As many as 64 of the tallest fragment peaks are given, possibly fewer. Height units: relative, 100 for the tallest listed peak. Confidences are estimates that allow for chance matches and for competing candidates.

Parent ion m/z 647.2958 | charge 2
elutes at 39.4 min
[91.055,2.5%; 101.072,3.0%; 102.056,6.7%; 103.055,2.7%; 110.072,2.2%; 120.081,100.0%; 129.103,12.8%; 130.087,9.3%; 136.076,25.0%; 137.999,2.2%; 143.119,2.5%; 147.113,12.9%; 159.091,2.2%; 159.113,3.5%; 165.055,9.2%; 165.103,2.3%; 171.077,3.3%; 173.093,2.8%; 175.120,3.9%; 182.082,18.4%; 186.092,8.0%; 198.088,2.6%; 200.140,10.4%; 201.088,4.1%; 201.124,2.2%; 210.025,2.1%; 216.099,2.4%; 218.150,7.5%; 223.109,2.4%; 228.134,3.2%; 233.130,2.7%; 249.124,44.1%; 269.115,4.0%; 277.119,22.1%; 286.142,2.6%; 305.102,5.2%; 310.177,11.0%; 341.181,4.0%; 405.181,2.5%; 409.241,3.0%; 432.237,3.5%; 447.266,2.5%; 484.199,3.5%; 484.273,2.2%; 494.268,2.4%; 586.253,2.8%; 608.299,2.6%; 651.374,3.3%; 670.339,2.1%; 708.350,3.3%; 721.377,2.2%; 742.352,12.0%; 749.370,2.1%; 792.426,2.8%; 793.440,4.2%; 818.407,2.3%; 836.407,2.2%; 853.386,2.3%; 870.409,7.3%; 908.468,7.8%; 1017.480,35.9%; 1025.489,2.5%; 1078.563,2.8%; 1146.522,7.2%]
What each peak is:
- 120.081: F immonium
- 249.124: a(2)
- 1017.480: y(8)
- 136.076: Y immonium
- 277.119: b(2)
- 182.082: y(1)
- 742.352: y(6)
- 870.409: y(7)
- 1146.522: y(9)
- 102.056: E immonium
- 269.115: y(2)
- 432.237: internal FQR
- 708.350: b(5)
- 101.072: Q immonium
- 586.253: y(5)
- 1025.489: b(8)
- 853.386: y(7)-NH3
Peptide candidates:
1. FEFQRPYGSY	confident
Mods: none | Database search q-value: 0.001 | From protein: 2-methylcitrate dehydratase (SMACR_01359, A0A8S8ZW27) | Protein positions: 340-349 | Taxon: Sordaria macrospora

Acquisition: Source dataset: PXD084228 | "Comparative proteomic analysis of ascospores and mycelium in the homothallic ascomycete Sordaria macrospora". Biological source: Sordaria macrospora. The sample: genotype: wild type; medium: SWG medium. Enzyme: trypsin. MS instrument: Q Exactive HF | fragmentation: HCD.